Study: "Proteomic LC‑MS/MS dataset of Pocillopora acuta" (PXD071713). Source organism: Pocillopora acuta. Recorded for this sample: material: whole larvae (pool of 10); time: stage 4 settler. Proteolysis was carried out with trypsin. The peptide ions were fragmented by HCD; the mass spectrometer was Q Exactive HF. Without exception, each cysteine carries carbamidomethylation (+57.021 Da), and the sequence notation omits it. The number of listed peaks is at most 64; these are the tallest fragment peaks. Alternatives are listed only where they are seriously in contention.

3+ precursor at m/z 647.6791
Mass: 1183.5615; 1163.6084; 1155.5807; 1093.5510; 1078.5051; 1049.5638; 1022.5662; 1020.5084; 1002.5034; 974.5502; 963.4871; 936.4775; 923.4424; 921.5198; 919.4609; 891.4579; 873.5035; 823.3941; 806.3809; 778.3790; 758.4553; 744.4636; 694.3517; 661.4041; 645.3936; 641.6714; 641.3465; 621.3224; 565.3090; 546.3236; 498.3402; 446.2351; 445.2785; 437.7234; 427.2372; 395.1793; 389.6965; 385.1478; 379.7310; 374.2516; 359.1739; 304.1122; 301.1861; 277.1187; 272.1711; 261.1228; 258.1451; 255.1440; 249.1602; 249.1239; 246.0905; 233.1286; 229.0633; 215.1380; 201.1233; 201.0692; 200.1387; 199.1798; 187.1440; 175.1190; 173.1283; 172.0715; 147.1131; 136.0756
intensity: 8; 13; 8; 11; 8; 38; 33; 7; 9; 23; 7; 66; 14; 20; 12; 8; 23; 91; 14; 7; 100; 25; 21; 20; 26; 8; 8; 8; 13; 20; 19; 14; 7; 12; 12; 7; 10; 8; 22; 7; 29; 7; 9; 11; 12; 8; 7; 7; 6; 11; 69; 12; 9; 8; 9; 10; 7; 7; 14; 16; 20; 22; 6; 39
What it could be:
1) RKEDNYLTYPYLIPR - 99%
Modified residues: none | Elemental formula: C90H137N23O25 | Theoretical neutral mass: 1940.0156 Da | Precursor mass error: -0.1 ppm | Backbone bonds with an ion: 8 of 14 | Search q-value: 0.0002 | Precursor neutral mass: 1940.015 Da | Residues the ladder does not order: R1-Y6
Peak annotations:
ion	m/z
y(1)	175.1190
y(2)	272.1711
y(4)	498.3402
y(5)	661.4041
y(6)	758.4553
y(6)++	379.7310
y(7)	921.5198
y(8)	1022.5662
b(6)	806.3809
b(7)	919.4609
b(8)	1020.5084
b(9)	1183.5615
y(2)-NH3	255.1440
y(10)-NH3++	641.3465
b(6)-NH3++	395.1793
b(8)-H2O	1002.5034
a(6)	778.3790
a(9)	1155.5807
precursor-H2O+++	641.6714
Y immonium	136.0756